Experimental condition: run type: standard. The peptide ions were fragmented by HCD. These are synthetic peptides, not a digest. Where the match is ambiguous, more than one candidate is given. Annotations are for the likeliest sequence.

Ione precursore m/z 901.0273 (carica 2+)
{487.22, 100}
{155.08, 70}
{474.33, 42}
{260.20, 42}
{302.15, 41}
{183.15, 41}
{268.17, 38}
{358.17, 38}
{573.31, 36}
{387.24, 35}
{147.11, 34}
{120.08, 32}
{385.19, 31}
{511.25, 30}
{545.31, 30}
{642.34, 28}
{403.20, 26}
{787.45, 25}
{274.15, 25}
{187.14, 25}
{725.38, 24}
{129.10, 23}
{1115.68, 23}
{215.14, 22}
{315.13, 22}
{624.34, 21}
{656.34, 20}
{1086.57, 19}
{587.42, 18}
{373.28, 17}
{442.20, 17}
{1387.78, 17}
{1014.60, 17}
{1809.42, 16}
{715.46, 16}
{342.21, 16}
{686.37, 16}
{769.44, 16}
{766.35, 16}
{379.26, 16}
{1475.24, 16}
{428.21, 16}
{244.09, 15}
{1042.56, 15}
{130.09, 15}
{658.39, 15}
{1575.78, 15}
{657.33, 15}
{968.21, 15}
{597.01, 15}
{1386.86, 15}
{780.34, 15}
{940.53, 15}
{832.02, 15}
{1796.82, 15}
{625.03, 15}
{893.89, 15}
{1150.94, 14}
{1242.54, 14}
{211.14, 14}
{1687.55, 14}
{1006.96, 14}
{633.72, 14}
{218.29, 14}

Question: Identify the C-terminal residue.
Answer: Lysine, symbol K.

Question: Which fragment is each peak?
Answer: [(147.11, "y1 +K"), (260.20, "y2 +L"), (373.28, "y3 +L"), (474.33, "y4 +T"), (587.42, "y5 +I"), (1115.68, "y10"), (211.14, "b2 +LP"), (268.17, "b3 +G"), (573.31, "b6 +FTG"), (686.37, "b7 +L"), (787.45, "b8 +T"), (1086.57, "b11 +IAD"), (129.10, "y1-H2O"), (130.09, "y1-NH3"), (769.44, "b8-H2O"), (183.15, "a2"), (545.31, "a6"), (658.39, "a7"), (302.15, "int PGF"), (315.13, "int ADQ"), (403.20, "int PGFT"), (120.08, "imm. F")]

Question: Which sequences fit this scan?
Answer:
1. LPGFTGLTIADQITLLK (0.99)